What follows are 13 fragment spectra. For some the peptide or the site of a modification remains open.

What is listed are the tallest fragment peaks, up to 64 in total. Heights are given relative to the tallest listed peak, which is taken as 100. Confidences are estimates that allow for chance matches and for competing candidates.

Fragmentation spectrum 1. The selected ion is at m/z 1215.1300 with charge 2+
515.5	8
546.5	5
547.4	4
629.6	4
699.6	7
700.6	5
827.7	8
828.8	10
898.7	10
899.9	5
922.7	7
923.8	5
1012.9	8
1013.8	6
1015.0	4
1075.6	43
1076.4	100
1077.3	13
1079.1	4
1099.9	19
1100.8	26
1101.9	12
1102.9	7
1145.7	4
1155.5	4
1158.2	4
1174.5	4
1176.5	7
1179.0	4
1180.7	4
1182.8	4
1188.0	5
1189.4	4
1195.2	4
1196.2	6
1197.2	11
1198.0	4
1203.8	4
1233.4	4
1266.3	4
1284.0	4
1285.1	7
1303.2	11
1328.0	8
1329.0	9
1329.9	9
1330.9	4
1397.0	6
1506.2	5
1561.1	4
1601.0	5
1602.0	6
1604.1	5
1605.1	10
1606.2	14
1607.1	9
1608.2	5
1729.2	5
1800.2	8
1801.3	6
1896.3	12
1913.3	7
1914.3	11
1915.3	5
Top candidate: LYQVEYAM(ox)EAISNAGAAIGVLAR via the M+3 peak (prob. 0.85)
Peak assignments: 515.5 is y5, 699.6 is y7, 827.7 is y9, 898.7 is y10, 1012.9 is y11, 1099.9 is y12, 1284.0 is y14, 1075.6 is y21++, 1328.0 is b11, 899.9 is y10 M+1, 1013.8 is y11 M+1

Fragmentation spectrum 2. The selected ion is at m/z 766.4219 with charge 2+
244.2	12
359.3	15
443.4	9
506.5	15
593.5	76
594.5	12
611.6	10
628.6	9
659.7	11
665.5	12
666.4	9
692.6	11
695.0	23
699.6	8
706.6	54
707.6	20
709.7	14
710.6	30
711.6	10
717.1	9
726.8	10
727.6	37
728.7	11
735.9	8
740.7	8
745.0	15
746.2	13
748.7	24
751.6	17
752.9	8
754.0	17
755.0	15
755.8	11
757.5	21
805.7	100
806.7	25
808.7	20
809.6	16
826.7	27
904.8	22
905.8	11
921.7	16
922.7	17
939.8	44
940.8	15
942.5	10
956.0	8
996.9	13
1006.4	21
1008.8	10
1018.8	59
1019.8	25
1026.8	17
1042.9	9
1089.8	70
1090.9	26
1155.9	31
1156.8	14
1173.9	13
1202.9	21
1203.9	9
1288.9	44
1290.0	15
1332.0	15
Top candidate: VTEIANVVLSFDPK (prob. 0.99)
Peak assignments: 244.2 is y2, 359.3 is y3, 506.5 is y4, 593.5 is y5, 706.6 is y6, 805.7 is y7, 904.8 is y8, 1018.8 is y9, 1089.8 is y10, 1202.9 is y11, 1332.0 is y12, 717.1 is y13++, 443.4 is b4, 628.6 is b6, 727.6 is b7, 826.7 is b8, 939.8 is b9, 1026.8 is b10, 1173.9 is b11, 1288.9 is b12, 611.6 is b6-NH3, 709.7 is b7-H2O, 710.6 is b7-NH3, 808.7 is b8-H2O, 921.7 is b9-H2O, 922.7 is b9-NH3, 1008.8 is b10-H2O, 1155.9 is b11-H2O, 699.6 is a7, 594.5 is y5 M+1, 707.6 is y6 M+1, 711.6 is b7-NH3 M+1, 728.7 is b7 M+1, 806.7 is y7 M+1, 905.8 is y8 M+1, 940.8 is b9 M+1, 1019.8 is y9 M+1, 1090.9 is y10 M+1, 1203.9 is y11 M+1, 1290.0 is b12 M+1

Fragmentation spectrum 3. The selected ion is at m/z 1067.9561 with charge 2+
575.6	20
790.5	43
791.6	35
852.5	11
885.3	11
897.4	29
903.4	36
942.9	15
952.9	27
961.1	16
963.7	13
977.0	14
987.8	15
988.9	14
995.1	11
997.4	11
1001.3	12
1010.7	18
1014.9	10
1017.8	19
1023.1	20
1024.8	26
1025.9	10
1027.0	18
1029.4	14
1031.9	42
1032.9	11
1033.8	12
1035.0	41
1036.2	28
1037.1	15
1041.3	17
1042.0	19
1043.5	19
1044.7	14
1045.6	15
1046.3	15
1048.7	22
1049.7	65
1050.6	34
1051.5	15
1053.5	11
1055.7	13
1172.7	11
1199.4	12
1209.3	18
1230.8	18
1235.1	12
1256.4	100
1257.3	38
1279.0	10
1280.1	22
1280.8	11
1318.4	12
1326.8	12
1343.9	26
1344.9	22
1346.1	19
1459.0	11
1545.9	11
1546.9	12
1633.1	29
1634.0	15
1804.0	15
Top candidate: ETVTASSDGDM(ox)SFSQGWQGK via the M+1 peak (prob. 0.75)
Peak assignments: 575.6 is y5, 790.5 is y7, 1024.8 is y9, 1343.9 is y12, 1459.0 is y13, 1545.9 is y14, 1633.1 is y15, 852.5 is y16++, 963.7 is b10, 1326.8 is b13-H2O or y12-NH3, 1025.9 is y9 M+1, 1546.9 is y14 M+1, 1634.0 is y15 M+1

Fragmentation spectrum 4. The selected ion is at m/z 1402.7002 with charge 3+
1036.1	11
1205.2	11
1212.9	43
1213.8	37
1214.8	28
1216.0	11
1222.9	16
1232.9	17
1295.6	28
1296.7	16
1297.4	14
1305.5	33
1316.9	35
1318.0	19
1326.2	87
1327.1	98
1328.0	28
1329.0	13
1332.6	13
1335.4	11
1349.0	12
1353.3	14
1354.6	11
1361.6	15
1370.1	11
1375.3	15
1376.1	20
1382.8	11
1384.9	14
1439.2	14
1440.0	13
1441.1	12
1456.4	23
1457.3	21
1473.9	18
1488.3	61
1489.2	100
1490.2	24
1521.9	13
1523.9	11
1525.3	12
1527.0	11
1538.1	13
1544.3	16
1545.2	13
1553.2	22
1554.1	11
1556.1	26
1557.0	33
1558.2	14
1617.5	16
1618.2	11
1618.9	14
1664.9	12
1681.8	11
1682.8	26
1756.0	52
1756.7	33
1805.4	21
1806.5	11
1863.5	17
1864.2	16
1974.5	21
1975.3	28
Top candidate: LGAAGLDVFEEEPQVPQELLGM(ox)DN(deam)VVLLPHVGSGTWDTR (prob. 0.35)
Peak assignments: 1212.9 is y11, 1439.2 is y13, 1538.1 is y14, 1488.3 is y27++, 1553.2 is y28++, 1617.5 is y29++, 1556.1 is b15, 1335.4 is b25++, 1384.9 is b26++, 1376.1 is y25++ or b26-H2O++

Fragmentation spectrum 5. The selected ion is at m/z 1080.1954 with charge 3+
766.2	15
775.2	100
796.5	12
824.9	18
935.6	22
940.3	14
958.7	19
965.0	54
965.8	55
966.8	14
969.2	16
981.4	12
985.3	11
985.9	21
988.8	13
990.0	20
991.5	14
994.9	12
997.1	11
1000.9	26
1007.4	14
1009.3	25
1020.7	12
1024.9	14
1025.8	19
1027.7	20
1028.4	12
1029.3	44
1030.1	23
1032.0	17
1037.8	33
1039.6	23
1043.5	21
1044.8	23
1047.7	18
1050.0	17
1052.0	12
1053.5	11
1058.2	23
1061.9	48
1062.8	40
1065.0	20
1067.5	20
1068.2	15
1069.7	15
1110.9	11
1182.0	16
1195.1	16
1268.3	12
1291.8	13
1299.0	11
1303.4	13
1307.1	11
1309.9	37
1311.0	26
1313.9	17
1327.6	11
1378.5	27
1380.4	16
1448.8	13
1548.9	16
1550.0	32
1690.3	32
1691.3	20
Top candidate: DSAPLPDSLLTAGAPALVPETTDEGTEDDLAR via the M+1 peak (prob. 0.50)
Peak assignments: 1548.9 is y14, 775.2 is y14++, 965.0 is y18++, 1000.9 is y19++, 1029.3 is y20++, 1110.9 is b11, 1309.9 is b14, 1690.3 is b18, 958.7 is b20++, 1009.3 is b21++, 1291.8 is b14-H2O, 1182.0 is b24++ or b12, 1311.0 is b14 M+1, 1691.3 is b18 M+1

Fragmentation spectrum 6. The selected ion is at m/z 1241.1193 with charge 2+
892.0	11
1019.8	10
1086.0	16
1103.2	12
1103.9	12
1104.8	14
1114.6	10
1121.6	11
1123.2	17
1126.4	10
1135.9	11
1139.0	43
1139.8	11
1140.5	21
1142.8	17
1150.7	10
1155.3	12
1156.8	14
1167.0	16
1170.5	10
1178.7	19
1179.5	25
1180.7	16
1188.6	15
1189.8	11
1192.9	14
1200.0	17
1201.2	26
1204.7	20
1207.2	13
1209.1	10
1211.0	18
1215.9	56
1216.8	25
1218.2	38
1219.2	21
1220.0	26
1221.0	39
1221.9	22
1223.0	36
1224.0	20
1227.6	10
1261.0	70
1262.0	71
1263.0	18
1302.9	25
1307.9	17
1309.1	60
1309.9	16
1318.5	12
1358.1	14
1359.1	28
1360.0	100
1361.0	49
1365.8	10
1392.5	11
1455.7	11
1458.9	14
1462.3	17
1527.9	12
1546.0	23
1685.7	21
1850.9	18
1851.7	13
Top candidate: VVIDYDTESVGSPVLTMEEAVAR via the M+1 peak (prob. 0.70)
Peak assignments: 1019.8 is y9, 1215.9 is y11, 1302.9 is y12, 1360.0 is y13, 1458.9 is y14, 1546.0 is y15, 1121.6 is b10, 1178.7 is b11, 1527.9 is y15-H2O, 1216.8 is y11 M+1, 1361.0 is y13 M+1

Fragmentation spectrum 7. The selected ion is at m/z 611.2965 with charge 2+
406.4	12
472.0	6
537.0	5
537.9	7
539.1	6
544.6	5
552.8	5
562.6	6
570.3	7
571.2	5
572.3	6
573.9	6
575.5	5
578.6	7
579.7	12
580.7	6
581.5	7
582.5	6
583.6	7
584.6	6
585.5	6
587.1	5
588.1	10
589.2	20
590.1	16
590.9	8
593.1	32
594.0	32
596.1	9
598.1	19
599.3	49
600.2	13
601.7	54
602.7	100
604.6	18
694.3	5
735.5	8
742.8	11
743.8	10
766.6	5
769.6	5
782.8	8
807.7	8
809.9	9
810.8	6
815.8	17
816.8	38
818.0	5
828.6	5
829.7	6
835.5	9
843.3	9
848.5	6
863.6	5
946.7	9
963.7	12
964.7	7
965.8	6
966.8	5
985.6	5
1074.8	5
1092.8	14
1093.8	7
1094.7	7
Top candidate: KEDLDVDMAGK via the M+1 peak (prob. 0.99)
Peak assignments: 406.4 is y4, 735.5 is y7, 963.7 is y9, 1092.8 is y10, 946.7 is b8, 583.6 is b5-H2O, 964.7 is y9 M+1, 1093.8 is y10 M+1

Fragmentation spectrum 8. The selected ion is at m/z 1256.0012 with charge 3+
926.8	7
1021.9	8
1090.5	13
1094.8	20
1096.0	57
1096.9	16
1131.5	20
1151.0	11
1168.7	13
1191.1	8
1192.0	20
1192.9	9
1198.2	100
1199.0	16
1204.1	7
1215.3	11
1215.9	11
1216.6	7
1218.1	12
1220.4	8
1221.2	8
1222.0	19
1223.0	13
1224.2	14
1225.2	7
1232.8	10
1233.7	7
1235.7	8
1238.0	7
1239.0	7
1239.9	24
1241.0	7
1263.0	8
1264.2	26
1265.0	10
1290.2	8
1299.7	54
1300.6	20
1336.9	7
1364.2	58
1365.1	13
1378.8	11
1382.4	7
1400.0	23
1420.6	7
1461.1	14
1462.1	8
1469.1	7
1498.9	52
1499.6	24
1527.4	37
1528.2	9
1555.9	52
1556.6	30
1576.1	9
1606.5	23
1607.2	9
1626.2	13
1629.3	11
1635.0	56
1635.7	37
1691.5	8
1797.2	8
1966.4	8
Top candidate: not identified

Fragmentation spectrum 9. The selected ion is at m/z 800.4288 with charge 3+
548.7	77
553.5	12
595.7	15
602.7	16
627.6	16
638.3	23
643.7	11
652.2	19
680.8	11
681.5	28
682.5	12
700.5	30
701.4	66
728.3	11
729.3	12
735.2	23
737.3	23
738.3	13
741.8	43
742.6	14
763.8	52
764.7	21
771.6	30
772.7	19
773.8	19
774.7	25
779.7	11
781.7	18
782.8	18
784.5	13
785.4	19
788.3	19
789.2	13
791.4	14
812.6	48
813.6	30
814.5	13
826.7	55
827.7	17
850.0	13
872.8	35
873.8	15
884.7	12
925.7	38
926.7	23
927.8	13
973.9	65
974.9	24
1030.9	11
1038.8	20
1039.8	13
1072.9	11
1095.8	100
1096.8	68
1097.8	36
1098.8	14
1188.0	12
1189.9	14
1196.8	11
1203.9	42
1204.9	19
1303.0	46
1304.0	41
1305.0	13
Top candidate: VDKSDTLLGPYIPN(deam)LAFTGGYR via the M+1 peak (prob. 0.85); VDKSDTLLGPYIPNLAFTGGYR via the M+2 peak (prob. 0.05)
Peak assignments (top candidate): 553.5 is y5, 700.5 is y6, 771.6 is y7, 884.7 is y8, 1096.8 is y10, 872.8 is b8, 1189.9 is b11, 595.7 is b11++, 1303.0 is b12, 652.2 is b12++, 772.7 is y7 M+1, 873.8 is b8 M+1, 1097.8 is y10 M+1, 1304.0 is b12 M+1

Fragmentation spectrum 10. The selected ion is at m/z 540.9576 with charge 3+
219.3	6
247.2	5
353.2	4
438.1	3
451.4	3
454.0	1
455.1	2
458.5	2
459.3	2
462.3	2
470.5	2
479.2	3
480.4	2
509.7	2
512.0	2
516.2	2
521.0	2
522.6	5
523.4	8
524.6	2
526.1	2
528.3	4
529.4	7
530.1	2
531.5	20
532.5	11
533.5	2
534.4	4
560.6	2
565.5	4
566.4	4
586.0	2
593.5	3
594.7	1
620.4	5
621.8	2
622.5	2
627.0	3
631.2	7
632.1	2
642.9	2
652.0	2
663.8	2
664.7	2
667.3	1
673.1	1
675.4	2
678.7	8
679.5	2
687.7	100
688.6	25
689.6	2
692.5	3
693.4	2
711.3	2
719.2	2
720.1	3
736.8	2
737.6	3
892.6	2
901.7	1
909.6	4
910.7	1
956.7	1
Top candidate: FVLETAHSAVNYIR via the M+1 peak (prob. 0.99)
Peak assignments: 451.4 is y3, 565.5 is y4, 516.2 is y9++, 566.4 is y10++, 631.2 is y11++, 687.7 is y12++, 247.2 is b2, 528.3 is b10++, 678.7 is y12-H2O++, 219.3 is a2

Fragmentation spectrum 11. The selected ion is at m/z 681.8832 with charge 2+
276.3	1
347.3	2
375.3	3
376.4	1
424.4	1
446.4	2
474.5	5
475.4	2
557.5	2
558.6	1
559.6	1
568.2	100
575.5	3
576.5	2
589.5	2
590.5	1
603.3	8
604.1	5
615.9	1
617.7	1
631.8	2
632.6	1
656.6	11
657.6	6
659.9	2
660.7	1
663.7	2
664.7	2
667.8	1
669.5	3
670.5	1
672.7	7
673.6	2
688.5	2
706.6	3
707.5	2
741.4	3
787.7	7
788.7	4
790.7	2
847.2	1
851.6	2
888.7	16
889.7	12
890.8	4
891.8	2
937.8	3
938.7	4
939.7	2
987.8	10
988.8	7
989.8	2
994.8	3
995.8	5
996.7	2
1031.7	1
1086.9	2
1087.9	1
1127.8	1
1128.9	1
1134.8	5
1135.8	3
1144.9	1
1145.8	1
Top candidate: AGFVVTMPDLIAK via the M+1 peak (prob. 0.99)
Peak assignments: 656.6 is y6, 787.7 is y7, 888.7 is y8, 987.8 is y9, 375.3 is b4, 474.5 is b5, 575.5 is b6, 706.6 is b7, 347.3 is a4, 672.7 is prec-H2O++, 475.4 is b5 M+1, 657.6 is y6 M+1, 707.5 is b7 M+1, 788.7 is y7 M+1, 889.7 is y8 M+1, 988.8 is y9 M+1

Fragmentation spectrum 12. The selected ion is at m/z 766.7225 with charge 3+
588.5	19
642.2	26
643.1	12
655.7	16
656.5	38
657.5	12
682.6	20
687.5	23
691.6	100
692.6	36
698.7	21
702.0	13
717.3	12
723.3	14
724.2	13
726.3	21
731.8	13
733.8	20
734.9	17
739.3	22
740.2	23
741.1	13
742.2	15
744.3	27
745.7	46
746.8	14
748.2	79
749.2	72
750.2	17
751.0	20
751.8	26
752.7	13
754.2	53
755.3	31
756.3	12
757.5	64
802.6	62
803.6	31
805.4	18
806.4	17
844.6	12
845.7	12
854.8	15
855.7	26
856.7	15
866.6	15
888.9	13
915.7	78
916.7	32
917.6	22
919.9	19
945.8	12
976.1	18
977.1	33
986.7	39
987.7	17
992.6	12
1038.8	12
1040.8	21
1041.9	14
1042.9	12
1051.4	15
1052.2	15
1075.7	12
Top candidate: IMVHQPM(ox)GGASGQAIDVEIQAK via the M+2 peak (prob. 0.90); IM(ox)VHQPMGGASGQAIDVEIQAK via the M+2 peak (prob. 0.05)
Peak assignments (top candidate): 588.5 is y5, 687.5 is y6, 802.6 is y7, 915.7 is y8, 986.7 is y9, 844.6 is y17++, 977.1 is y19++, 691.6 is b14++, 748.2 is b15++, 919.9 is b18++, 1075.7 is b21++, 803.6 is y7 M+1, 916.7 is y8 M+1, 987.7 is y9 M+1

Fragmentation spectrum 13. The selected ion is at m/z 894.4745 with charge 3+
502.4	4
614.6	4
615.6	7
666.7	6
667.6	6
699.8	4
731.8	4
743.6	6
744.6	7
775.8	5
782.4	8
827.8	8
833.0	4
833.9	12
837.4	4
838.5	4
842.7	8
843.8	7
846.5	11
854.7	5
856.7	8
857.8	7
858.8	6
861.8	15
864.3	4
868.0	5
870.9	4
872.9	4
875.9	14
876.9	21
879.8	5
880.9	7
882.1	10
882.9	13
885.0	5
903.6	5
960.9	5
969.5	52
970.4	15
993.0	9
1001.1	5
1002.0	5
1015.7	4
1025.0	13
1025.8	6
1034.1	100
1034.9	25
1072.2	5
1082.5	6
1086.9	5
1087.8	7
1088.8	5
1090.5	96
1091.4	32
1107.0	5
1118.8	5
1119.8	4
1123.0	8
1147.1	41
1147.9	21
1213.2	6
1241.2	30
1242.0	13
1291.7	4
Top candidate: VTGMLLEMDQ(deam)TEILHLLEAPDALK (prob. 0.90)
Peak assignments: 614.6 is y6, 743.6 is y7, 856.7 is y8, 782.4 is y14++, 846.5 is y15++, 1034.1 is y18++, 1090.5 is y19++, 1147.1 is y20++, 1241.2 is y22++, 861.8 is y23+++, 502.4 is b5, 615.6 is b6, 744.6 is b7, 1118.8 is b20++, 969.5 is y9 or y17++

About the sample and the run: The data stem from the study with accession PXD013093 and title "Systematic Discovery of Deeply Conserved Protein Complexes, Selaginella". The sample under study is from Selaginella moellendorffii. Proteins were subjected to digestion with trypsin. Source instrument: Orbitrap Fusion Lumos. Low-resolution MS/MS; allow 0.5 m/z on fragment masses.